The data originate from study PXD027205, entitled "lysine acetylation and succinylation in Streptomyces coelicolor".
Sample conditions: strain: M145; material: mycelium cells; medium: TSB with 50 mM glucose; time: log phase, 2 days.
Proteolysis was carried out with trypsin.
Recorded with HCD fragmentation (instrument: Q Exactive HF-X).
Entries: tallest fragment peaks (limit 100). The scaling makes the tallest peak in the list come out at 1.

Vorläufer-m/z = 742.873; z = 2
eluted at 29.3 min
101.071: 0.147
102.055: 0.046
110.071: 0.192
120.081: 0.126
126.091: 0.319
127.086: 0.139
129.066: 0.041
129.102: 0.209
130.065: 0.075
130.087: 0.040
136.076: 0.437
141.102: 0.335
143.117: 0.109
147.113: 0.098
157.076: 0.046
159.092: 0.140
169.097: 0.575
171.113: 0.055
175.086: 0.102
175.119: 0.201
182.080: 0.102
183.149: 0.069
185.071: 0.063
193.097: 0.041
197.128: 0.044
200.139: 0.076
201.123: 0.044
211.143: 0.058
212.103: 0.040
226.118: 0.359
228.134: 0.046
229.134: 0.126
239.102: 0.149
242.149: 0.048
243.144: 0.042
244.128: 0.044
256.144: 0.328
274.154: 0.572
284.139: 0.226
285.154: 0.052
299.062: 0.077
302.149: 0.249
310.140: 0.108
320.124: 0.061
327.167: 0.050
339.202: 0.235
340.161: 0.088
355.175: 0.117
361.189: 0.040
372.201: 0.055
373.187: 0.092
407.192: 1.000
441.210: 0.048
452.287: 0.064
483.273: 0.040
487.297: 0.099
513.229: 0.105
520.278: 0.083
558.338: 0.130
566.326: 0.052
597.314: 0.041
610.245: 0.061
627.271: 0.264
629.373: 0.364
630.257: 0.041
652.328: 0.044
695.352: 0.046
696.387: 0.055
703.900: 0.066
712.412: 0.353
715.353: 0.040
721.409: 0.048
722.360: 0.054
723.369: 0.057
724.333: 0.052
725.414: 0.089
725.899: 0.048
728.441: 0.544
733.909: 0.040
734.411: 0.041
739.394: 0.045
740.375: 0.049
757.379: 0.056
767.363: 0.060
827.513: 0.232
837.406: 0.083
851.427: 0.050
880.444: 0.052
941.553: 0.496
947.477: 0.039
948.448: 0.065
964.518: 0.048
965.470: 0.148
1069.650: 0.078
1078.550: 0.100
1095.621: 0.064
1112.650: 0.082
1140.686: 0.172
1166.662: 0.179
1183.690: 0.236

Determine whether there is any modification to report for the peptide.
No, none to report.

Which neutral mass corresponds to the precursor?
It comes to 1483.731 Da, via (m/z − 1.00728) × 2.

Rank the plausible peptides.
NPQTGEPIQIPAGY - high, 99%

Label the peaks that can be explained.
182.080 -> y1, 239.102 -> y2, 310.140 -> y3, 407.192 -> y4, 520.278 -> y5, 212.103 -> b2, 340.161 -> b3, 441.210 -> b4, 627.271 -> b6, 724.333 -> b7, 837.406 -> b8, 965.470 -> b9, 1078.550 -> b10, 610.245 -> b6-NH3, 948.448 -> b9-NH3, 226.118 -> PAG internal, 327.167 -> PQT internal, 339.202 -> PIQ internal, 452.287 -> PIQI internal, 513.229 -> PQTGE internal, 101.071 -> imm(Q), 102.055 -> imm(E), 136.076 -> imm(Y)

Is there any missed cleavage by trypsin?
Count: 0.

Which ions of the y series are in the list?
y1, y2, y3, y4 and y5.

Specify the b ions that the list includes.
b2, b3, b4, b6, b7, b8, b9 and b10.